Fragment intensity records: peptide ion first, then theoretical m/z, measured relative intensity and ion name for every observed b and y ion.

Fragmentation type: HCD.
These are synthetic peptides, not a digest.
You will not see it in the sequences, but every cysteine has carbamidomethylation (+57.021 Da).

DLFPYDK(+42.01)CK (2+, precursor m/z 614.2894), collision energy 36
999.460/0.09 [y7]
852.392/1.00 [y6]
755.339/0.47 [y5]
592.276/0.37 [y4]
500.234/0.04 [y7(2+)]
477.249/0.28 [y3]
426.700/0.55 [y6(2+)]
307.143/0.21 [y2]
229.118/0.50 [b2]
147.113/0.03 [y1]

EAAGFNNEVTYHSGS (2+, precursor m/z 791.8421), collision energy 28
1382.597/0.09 [y13]
1311.560/0.27 [y12]
1254.539/0.13 [y11]
1107.470/0.51 [y10]
1033.458/0.01 [b10]
993.427/0.29 [y9]
932.411/0.02 [b9]
879.384/0.25 [y8]
833.342/0.05 [b8]
750.342/0.48 [y7]
704.300/0.04 [b7]
691.802/0.14 [y13(2+)]
667.294/0.02 [b12(2+)]
656.284/0.04 [y12(2+)]
651.273/1.00 [y6]
627.773/0.07 [y11(2+)]
590.257/0.07 [b6]
554.239/0.04 [y10(2+)]
550.226/0.36 [y5]
476.214/0.09 [b5]
387.162/0.71 [y4]
329.146/0.13 [b4]
272.124/0.13 [b3]
250.103/0.05 [y3]
201.087/0.44 [b2]
163.071/0.02 [y2]
106.050/0.01 [y1]

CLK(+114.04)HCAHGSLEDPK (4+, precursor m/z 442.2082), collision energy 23
761.830/0.01 [b12(2+)]
704.316/0.28 [b11(2+)]
639.795/0.22 [b10(2+)]
625.783/0.05 [y11(2+)]
601.319/0.01 [y5]
583.253/0.10 [b9(2+)]
557.253/0.02 [y10(2+)]
539.737/0.01 [b8(2+)]
516.260/0.01 [b3]
511.226/0.03 [b7(2+)]
508.222/0.99 [b12(3+)]
498.237/0.01 [y12(3+)]
488.235/0.02 [y4]
469.880/0.14 [b11(3+)]
426.866/0.02 [b10(3+)]
389.171/0.02 [b9(3+)]
327.163/0.02 [b4(2+)]
244.166/1.00 [y2]
147.113/0.04 [y1]

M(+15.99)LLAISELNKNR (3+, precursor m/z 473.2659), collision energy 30
1044.580/0.09 [y9]
973.543/0.16 [y8]
860.458/0.81 [y7]
773.426/0.20 [y6]
644.384/0.32 [y5]
635.878/0.14 [y11(2+)]
579.336/0.95 [y10(2+)]
531.300/0.48 [y4]
522.793/1.00 [y9(2+)]
487.275/0.67 [y8(2+)]
445.248/0.06 [b4]
430.733/0.72 [y7(2+)]
417.257/0.17 [y3]
387.217/0.08 [y6(2+)]
374.211/0.26 [b3]
322.696/0.16 [y5(2+)]
289.162/0.14 [y2]
266.154/0.05 [y4(2+)]
261.127/0.28 [b2]
175.119/0.07 [y1]